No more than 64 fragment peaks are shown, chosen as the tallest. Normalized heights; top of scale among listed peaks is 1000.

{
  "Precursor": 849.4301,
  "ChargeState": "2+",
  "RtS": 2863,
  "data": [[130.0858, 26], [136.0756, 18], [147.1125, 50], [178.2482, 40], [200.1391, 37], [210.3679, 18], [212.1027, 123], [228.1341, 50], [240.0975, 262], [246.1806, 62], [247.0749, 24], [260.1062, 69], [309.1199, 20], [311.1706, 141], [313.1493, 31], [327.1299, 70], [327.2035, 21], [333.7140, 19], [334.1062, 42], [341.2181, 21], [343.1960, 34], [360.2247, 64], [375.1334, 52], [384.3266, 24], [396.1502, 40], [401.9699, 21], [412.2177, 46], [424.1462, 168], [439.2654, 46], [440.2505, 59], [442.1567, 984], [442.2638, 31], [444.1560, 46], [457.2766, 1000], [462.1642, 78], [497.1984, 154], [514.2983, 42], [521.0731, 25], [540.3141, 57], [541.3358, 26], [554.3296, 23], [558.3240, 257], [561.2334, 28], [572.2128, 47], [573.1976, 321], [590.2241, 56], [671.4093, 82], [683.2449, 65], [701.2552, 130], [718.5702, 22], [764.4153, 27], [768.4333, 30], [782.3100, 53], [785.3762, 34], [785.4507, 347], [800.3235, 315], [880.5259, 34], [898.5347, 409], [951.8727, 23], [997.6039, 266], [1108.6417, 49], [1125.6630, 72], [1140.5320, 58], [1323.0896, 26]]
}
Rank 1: (pyro)-QQSDMQVINLTPNVK
Assignment confidence: secure, 99%
Calculated monoisotopic mass: 1696.8454 Da
Intensity explained: 89%
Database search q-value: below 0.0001
Order not fixed by the main ion series: Q1-Q2
Labelled peaks:
m/z 130.0858: y1-NH3
m/z 147.1125: y1
m/z 200.1391: int. QV-CO
m/z 212.1027: a2
m/z 228.1341: int. QV
m/z 240.0975: b2
m/z 246.1806: y2
m/z 247.0749: int. DM
m/z 260.1062: int. MQ
m/z 309.1199: b3-H2O
m/z 311.1706: int. PNV
m/z 313.1493: int. TPN
m/z 327.1299: b3
m/z 327.2035: int. VIN
m/z 334.1062: int. SDM
m/z 341.2181: int. QVI
m/z 343.1960: y3-NH3
m/z 360.2247: y3
m/z 375.1334: int. DMQ
m/z 412.2177: int. TPNV
m/z 424.1462: b4-H2O
m/z 439.2654: y4-H2O
m/z 440.2505: y4-NH3
m/z 442.1567: b4
m/z 442.2638: int. INLT
m/z 457.2766: y4
m/z 462.1642: int. QSDM
m/z 540.3141: y5-H2O
m/z 554.3296: y10-H2O++
m/z 558.3240: y5
m/z 573.1976: b5
m/z 671.4093: y6
m/z 683.2449: b6-H2O
m/z 701.2552: b6
m/z 782.3100: b7-H2O
m/z 785.4507: y7
m/z 800.3235: b7
m/z 880.5259: y8-H2O
m/z 898.5347: y8
m/z 997.6039: y9
m/z 1108.6417: y10-NH3
m/z 1125.6630: y10
m/z 1140.5320: b10

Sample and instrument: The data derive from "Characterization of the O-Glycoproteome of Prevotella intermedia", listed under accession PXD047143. Organism of origin: Prevotella intermedia ATCC 25611 = DSM 20706. For digestion, trypsin was used. Spectra were acquired on Orbitrap Fusion Lumos.